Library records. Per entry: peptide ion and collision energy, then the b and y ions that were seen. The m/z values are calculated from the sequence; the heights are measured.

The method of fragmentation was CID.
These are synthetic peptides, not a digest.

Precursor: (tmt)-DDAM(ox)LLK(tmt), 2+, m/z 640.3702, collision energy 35
345.197 26 b1
375.243 2 y4²⁺
376.276 38 y1
460.224 100 b2
489.360 25 y2
531.261 20 b3
602.444 16 y3
678.297 11 b4
749.479 6 y4
791.381 13 b5
820.516 49 y5
904.465 22 b6
935.543 15 y6

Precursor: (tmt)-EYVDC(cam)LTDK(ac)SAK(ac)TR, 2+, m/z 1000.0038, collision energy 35
359.213 21 b1
446.272 3 y3
495.764 2 y8²⁺
517.309 4 y4
522.276 23 b2
604.341 11 y5
621.345 18 b3
698.337 1 b9²⁺
736.371 100 b4
739.369 2 y12²⁺
774.447 100 y6
820.901 2 y13²⁺
889.474 12 y7
896.402 15 b5
912.948 2 b13²⁺
990.521 14 y8
1009.486 5 b6
1103.605 9 y9
1110.534 7 b7
1225.561 62 b8
1263.636 67 y10
1378.663 23 y11
1395.666 9 b9
1477.732 9 y12
1482.698 3 b10
1553.735 4 b11
1640.795 9 y13
1723.841 3 b12
1824.889 3 b13

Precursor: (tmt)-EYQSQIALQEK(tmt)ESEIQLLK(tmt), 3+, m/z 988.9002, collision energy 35
359.213 19 b1
376.276 37 y1
486.818 3 y6²⁺
489.360 27 y2
522.276 14 b2
602.444 23 y3
650.335 27 b3
730.502 29 y4
737.367 14 b4
773.484 49 y9²⁺
838.006 25 y10²⁺
843.586 37 y5
865.425 52 b5
888.998 42 b11²⁺
902.035 33 y11²⁺
953.520 71 b12²⁺
958.577 35 y12²⁺
972.629 13 y6
978.509 20 b6
994.096 7 y13²⁺
997.036 8 b13²⁺
1049.547 40 b7
1050.638 50 y14²⁺
1059.661 39 y7
1061.557 100 b14²⁺
1114.667 13 y15²⁺
1118.099 52 b15²⁺
1158.183 39 y16²⁺
1162.631 27 b8
1182.128 85 b16²⁺
1188.704 19 y8
1222.212 24 y17²⁺
1238.670 59 b17²⁺
1290.689 15 b9
1295.212 58 b18²⁺
1303.744 53 y18²⁺
1419.732 18 b10
1545.962 7 y9
1675.004 5 y10
1803.063 3 y11
1916.147 1 y12
1987.184 2 y13

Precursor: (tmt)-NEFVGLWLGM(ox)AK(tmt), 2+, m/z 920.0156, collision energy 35
376.276 33 y1
447.313 17 y2
473.256 50 b2
620.324 67 b3
651.370 33 y4
719.393 83 b4
764.454 33 y5
776.414 50 b5
889.498 100 b6
950.533 33 y6
1075.577 33 b7
1120.639 83 y8
1188.661 50 b8
1219.707 33 y9
1366.775 33 y10

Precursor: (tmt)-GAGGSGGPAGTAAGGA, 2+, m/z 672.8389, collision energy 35
204.098 3 y3
275.135 24 y4
287.192 3 b1
346.172 21 y5
358.229 21 b2
415.250 15 b3
447.220 9 y6
472.272 9 b4
504.241 35 y7
559.304 24 b5
616.325 41 b6
673.347 6 b7
729.353 12 y10
786.374 15 y11
841.437 100 b9
873.406 3 y12
898.458 26 b10
930.428 6 y13
987.449 9 y14
999.506 53 b11
1070.543 65 b12
1141.580 24 b13

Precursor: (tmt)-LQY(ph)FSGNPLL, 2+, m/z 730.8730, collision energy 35
245.186 1 y2
342.239 34 y3
343.254 6 b1
456.282 2 y4
471.313 2 b2
513.303 2 y5
600.335 22 y6
714.343 12 b3
747.404 5 y7
861.411 13 b4
948.443 6 b5
990.433 1 y8
1005.464 4 b6
1118.492 3 y9
1119.507 100 b7